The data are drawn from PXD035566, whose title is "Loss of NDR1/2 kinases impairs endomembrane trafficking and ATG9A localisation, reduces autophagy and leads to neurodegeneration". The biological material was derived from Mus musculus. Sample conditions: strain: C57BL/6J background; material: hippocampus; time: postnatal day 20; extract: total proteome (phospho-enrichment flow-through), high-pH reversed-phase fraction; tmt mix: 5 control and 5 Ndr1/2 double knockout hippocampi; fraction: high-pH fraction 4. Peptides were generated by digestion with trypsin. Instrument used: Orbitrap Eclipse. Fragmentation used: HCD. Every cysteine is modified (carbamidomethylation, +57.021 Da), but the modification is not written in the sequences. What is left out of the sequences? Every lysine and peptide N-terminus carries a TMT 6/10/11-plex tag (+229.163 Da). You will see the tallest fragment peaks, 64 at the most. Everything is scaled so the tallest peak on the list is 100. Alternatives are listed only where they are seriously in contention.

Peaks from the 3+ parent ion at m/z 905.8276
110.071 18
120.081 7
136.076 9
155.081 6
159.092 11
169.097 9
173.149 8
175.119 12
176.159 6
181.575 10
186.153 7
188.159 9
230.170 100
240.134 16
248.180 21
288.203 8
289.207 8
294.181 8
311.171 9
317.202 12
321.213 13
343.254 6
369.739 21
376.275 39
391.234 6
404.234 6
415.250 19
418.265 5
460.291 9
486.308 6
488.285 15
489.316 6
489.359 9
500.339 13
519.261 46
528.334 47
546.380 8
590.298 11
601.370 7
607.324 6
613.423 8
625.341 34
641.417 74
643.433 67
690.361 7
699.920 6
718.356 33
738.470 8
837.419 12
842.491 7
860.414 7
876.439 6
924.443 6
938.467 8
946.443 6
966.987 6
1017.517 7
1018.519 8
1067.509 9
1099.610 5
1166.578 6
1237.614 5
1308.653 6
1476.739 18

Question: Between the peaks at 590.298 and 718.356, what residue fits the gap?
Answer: Measured gap 128.058 versus residue mass 128.059: a match to glutamine (Q).

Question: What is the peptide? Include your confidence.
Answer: SSDAQWLTAEERDQLIPGLK
Confidence: 0.99

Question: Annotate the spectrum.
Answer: {"376.275": "y1", "489.359": "y2", "546.380": "y3", "643.433": "y4", "317.202": "b1", "404.234": "b2", "519.261": "b3", "590.298": "b4", "718.356": "b5", "1017.517": "b7", "289.207": "a1", "690.361": "a5", "159.092": "W immonium", "230.170": "whole tag", "1018.519": "b7 M+1"}

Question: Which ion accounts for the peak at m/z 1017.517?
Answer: At m/z 1017.517 the ion is b7, which denotes the first 7 residues (SSDAQWL), charge 1+.

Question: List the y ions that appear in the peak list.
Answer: y1, y2, y3 and y4.